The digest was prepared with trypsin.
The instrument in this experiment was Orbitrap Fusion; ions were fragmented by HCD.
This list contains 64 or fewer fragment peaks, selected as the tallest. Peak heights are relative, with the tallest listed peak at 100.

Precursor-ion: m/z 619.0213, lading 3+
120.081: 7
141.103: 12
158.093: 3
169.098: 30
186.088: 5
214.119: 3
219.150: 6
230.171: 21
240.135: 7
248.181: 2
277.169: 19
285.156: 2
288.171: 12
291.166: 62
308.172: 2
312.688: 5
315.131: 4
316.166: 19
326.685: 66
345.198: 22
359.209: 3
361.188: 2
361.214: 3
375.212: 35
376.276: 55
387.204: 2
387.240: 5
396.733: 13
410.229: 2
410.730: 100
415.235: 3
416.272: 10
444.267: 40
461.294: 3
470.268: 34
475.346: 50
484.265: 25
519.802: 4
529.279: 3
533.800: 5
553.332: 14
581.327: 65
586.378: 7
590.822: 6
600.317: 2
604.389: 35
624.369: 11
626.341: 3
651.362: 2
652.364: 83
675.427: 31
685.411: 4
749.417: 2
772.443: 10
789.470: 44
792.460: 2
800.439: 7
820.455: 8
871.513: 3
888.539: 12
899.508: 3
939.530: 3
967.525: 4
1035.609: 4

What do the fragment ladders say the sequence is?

The precursor appears at m/z 619.0213 with charge 3+; its neutral mass is 1854.042 Da.

For the y series, read from the C-terminus and start from water plus a proton (19.018):
y1 376.276: +357.258 = K(+229.16)
y2 475.346: +99.070 = V
y3 604.389: +129.043 = E
y4 675.427: +71.038 = A
y5 789.470: +114.043 = N
y6 888.539: +99.069 = V
y7 1035.609: +147.070 = F
From the final y ion to the whole peptide (MH+): 819.44 = a gap of unknown composition

The b series is read from the N-terminus and starts from a proton (1.007):
b1 345.198: +344.191 = D with the terminal +229.16
b2 444.267: +99.069 = V
b3 581.327: +137.060 = H
b4 652.364: +71.037 = A
b5 749.417: +97.053 = P
b6 820.455: +71.038 = A
b7 967.525: +147.070 = F

The peptide (+229.16)-DVHAPAFVNAEVK(+229.16) is the match, with a theoretical mass of 1854.041 Da.

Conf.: 0.99
Matched peaks:
m/z 120.081: immonium F
m/z 141.103: int AP-28
m/z 158.093: int NA-28
m/z 169.098: int AP
m/z 186.088: int NA
m/z 214.119: int VN
m/z 230.171: cleaved tag
m/z 240.135: int APA
m/z 285.156: int VNA
m/z 291.166: b3^2
m/z 308.172: int VHA
m/z 315.131: int NAE
m/z 316.166: int PAF
m/z 326.685: b4^2
m/z 345.198: b1
m/z 361.188: int FVN
m/z 375.212: b5^2
m/z 376.276: y1
m/z 387.204: int APAF
m/z 410.730: b6^2
m/z 415.235: int PAFV
m/z 416.272: a2
m/z 444.267: b2
m/z 475.346: y2
m/z 484.265: b7^2
m/z 529.279: int PAFVN
m/z 533.800: b8^2
m/z 553.332: a3
m/z 581.327: b3
m/z 586.378: y3-18
m/z 590.822: b9^2
m/z 600.317: int PAFVNA
m/z 604.389: y3
m/z 624.369: a4
m/z 626.341: b10^2
m/z 652.364: b4
m/z 675.427: y4
m/z 749.417: b5
m/z 772.443: y5-17
m/z 789.470: y5
m/z 792.460: a6
m/z 820.455: b6
m/z 871.513: y6-17
m/z 888.539: y6
m/z 939.530: a7
m/z 967.525: b7
m/z 1035.609: y7